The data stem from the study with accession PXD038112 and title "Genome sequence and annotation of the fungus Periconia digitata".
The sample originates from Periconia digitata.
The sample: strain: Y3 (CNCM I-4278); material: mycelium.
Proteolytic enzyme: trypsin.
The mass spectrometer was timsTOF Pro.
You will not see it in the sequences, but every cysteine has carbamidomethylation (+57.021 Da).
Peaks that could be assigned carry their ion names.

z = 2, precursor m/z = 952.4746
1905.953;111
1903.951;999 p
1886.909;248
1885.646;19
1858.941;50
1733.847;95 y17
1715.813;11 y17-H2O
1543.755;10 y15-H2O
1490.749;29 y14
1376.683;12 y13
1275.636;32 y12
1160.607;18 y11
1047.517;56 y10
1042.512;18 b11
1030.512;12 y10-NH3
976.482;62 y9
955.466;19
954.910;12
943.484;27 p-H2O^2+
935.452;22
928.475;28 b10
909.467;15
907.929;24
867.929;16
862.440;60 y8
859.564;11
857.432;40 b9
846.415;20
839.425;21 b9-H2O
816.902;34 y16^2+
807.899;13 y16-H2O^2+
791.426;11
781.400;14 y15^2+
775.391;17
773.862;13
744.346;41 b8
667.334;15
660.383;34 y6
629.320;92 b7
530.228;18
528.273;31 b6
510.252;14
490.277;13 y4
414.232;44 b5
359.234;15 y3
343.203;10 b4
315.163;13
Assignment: AVTAANTDLANSDGLMLAR
Est. probability: 99%
Explained intensity: 74%
Cleavages seen: 13 of 18
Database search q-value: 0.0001
Source protein: Vacuolar protein sorting-associated protein 1 (PDIGIT_LOCUS2932, A0A9W4U4V0)
Position in protein: 295-313
Neutral mass: 1902.935 Da
Specificity: one end was not made by the enzyme